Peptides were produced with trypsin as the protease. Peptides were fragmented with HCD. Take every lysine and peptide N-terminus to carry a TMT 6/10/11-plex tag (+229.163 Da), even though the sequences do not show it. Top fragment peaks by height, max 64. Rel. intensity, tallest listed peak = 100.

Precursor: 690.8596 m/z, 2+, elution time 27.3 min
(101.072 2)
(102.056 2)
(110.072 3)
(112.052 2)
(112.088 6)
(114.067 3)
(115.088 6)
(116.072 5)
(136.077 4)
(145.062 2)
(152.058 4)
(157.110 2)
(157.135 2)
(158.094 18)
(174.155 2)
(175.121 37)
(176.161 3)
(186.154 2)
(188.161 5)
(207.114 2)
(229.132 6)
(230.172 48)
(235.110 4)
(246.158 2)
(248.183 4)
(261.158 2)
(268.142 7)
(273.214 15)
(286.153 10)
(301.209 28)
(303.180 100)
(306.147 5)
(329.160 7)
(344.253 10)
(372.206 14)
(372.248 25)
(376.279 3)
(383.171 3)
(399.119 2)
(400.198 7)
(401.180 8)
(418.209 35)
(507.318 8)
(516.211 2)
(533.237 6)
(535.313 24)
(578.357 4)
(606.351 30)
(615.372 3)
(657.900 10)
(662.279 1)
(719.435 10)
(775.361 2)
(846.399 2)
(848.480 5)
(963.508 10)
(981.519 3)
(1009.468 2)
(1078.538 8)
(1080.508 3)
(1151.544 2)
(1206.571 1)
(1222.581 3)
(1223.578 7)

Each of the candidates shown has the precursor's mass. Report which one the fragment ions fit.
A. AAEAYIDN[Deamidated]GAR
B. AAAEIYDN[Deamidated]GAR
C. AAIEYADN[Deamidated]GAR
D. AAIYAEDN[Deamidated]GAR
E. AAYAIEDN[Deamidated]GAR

The answer is E.

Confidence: high
Interpreted peaks: 102.056 -> imm. E, 112.088 -> imm. R-NH3, 136.077 -> imm. Y, 157.110 -> y1-H2O, 158.094 -> y1-NH3, 175.121 -> y1, 207.114 -> internal AY-CO, 229.132 -> y2-NH3, 230.172 -> cleaved tag, 235.110 -> internal AY, 246.158 -> y2, 273.214 -> a1, 286.153 -> y3-NH3, 301.209 -> b1, 303.180 -> y3, 306.147 -> internal AYA, 344.253 -> a2, 372.248 -> b2, 400.198 -> y4-H2O, 401.180 -> y4-NH3, 418.209 -> y4, 507.318 -> a3, 516.211 -> y5-NH3, 533.237 -> y5, 535.313 -> b3, 578.357 -> a4, 606.351 -> b4, 662.279 -> y6, 719.435 -> b5, 775.361 -> y7, 846.399 -> y8, 848.480 -> b6, 963.508 -> b7, 1009.468 -> y9, 1078.538 -> b8, 1080.508 -> y10